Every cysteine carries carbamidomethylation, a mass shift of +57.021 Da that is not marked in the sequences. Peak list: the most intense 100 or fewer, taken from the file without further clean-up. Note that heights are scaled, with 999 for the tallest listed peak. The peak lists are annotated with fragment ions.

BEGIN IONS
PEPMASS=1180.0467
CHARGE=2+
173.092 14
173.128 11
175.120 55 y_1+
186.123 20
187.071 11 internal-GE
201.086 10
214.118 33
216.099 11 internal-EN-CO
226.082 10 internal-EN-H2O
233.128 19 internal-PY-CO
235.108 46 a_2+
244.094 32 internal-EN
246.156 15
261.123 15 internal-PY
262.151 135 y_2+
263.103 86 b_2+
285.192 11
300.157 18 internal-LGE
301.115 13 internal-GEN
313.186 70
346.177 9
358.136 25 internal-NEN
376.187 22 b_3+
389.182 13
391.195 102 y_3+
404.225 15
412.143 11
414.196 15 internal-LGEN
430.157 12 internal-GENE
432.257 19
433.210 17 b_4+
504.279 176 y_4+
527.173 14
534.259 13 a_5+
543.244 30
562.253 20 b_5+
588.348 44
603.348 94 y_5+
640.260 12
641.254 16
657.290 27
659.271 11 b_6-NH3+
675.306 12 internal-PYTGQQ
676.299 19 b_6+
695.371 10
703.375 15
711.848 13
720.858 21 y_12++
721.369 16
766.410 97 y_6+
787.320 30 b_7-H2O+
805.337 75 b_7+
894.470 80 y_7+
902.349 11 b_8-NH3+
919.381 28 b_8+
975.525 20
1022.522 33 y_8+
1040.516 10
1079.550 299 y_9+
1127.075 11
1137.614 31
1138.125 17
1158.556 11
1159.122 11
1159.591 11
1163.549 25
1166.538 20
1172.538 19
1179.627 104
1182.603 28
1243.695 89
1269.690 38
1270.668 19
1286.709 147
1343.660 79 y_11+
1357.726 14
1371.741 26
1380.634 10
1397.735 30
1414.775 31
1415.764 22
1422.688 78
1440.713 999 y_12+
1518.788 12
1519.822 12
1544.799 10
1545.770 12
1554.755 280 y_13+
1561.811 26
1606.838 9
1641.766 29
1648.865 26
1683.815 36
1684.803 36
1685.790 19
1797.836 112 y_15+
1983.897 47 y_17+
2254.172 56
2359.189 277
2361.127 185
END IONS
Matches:
1. DFLGENENPYTGQQYVLESR, probability 0.99
Monoisotopic mass: 2358.0764 Da
Mass error: +1.0 ppm
Share of listed intensity explained: 61%
Measured neutral mass: 2358.079 Da
Order not fixed by the main ion series: D1-F2, Y10-T11

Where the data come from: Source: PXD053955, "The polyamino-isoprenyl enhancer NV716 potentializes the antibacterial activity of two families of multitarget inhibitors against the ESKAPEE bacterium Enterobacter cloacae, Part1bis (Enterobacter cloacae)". Species of origin: Enterobacter cloacae. Experimental condition: strain: ATCC 23355; material: cell lysate; extract: streptavidin enrichment of click-labelled proteins. The protein sample was treated with trypsin for digestion. The instrument was Q Exactive Plus. The software merged each recognised isotope cluster into one peak at charge 1.